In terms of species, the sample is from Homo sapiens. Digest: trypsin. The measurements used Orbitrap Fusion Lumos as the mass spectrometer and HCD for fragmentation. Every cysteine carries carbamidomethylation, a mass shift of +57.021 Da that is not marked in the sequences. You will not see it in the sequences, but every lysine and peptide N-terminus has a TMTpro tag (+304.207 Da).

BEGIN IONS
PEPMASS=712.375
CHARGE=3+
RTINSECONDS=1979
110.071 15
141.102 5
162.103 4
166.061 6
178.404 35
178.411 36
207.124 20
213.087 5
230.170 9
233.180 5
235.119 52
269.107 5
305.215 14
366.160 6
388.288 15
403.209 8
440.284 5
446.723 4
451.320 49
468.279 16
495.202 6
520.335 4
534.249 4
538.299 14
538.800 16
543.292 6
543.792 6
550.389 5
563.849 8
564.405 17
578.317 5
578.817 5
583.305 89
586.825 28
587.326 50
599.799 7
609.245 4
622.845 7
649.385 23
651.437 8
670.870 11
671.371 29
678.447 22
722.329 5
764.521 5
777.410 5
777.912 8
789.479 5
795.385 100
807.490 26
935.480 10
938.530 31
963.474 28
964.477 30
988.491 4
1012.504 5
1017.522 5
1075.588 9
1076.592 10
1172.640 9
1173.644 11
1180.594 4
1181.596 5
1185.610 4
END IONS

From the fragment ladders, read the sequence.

The precursor is at m/z 712.375, its charge is 3+, and its neutral mass is 2134.103 Da.

From a start of water plus a proton (19.018), the y ions read from the C-terminal end:
y1 451.320: +432.302 = K(+304.21)
y2 564.405: +113.085 = L/I
y3 678.447: +114.042 = N
y4 807.490: +129.043 = E
y5 938.530: +131.040 = M
y6 1075.588: +137.058 = H
y7 1172.640: +97.052 = P
Whole peptide (MH+) minus the last y ion: 962.47 = unidentified residues

The b series goes from the N-terminus, and its starting value is a proton (1.007):
b1 468.279: +467.272 = Y with the terminal +304.21
b2 583.305: +115.026 = D
b4 795.385: +212.080 = a gap consistent with D + P
b6 963.474: +168.089 = a gap consistent with A + P

Reading, N- to C-terminus: YD{212.080}{168.089}PHMENLK (unresolved stretches are given as masses). L is written for L/I.

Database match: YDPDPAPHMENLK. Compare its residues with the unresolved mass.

The gap of 212.080 is PD, calculated 212.080.
The gap of 168.089 is PA, calculated 168.090.
Peptide mass: 2134.101 Da (calculated).

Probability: 0.99
Annotated peaks: 795.385 b4 | 583.305 b2 | 235.119 int. PH | 451.320 y1 | 938.530 y5 | 964.477 b6 13C | 963.474 b6 | 586.825 y7++ | 807.490 y4 | 678.447 y3 | 207.124 int. PH-CO | 564.405 y2 | 538.800 y6++ 13C | 468.279 b1 | 110.071 imm H | 538.299 y6++ | 305.215 cleaved tag | 1173.644 y7 13C | 670.870 y9++ | 935.480 a6 | 1076.592 y6 13C | 1075.588 y6 | 1172.640 y7 | 403.209 int. PAPH | 366.160 int. PHM | 495.202 int. PHME | 578.817 y7-NH3++ 13C | 213.087 int. DP | 578.317 y7-NH3++ | 722.329 int. PHMENL | 440.284 a1 | 269.107 int. HM | 789.479 y4-H2O | 534.249 int. PAPHM | 609.245 int. PHMEN